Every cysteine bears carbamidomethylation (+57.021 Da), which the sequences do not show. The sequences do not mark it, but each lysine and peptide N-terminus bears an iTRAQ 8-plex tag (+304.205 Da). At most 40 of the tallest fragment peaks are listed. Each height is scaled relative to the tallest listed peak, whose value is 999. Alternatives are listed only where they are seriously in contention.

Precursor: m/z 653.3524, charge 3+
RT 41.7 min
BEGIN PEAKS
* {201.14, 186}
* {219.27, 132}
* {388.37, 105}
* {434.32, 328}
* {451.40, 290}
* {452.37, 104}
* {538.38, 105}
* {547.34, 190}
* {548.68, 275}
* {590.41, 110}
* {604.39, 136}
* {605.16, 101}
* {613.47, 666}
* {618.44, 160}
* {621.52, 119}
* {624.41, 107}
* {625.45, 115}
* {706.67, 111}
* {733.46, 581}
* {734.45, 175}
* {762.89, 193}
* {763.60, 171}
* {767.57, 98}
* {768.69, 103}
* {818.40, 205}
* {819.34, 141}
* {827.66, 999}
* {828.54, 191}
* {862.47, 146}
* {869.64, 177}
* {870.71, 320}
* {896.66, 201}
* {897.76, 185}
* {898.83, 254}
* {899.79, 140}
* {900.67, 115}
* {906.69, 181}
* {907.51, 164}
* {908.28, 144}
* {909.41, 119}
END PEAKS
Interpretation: ELADESLEKCR - confident
PTMs: only the fixed ones
Chemical formula: C68[13C]14H140N22[15N]2O28S
Calculated mass: 1957.0400 Da
Explained intensity: 35%
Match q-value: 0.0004
From protein: Propionate--CoA ligase (Acss2, A0A8I6GJ11)
Protein positions: 242-252
Precursor neutral mass: 1957.035 Da
Stretches of unproven order: S6-L7, K9-R11
Assigned peaks: 613.47 = y7^2, 733.46 = b4, 434.32 = b1, 896.66 = y4, 762.89 = y10^2, 547.34 = b2, 734.45 = b4+i, 618.44 = b3, 862.47 = b5, 706.67 = y9^2, 590.41 = a3, 767.57 = y3

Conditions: Biological source: Rattus rattus. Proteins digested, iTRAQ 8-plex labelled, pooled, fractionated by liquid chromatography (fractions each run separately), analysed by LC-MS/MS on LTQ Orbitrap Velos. Recorded for this sample: material: INS-1E insulinoma cells; strain: INS-1E. Digest: trypsin. Spectra were recorded on LTQ Orbitrap Velos using CID fragmentation. Expect fragment mass errors of up to 0.5 m/z.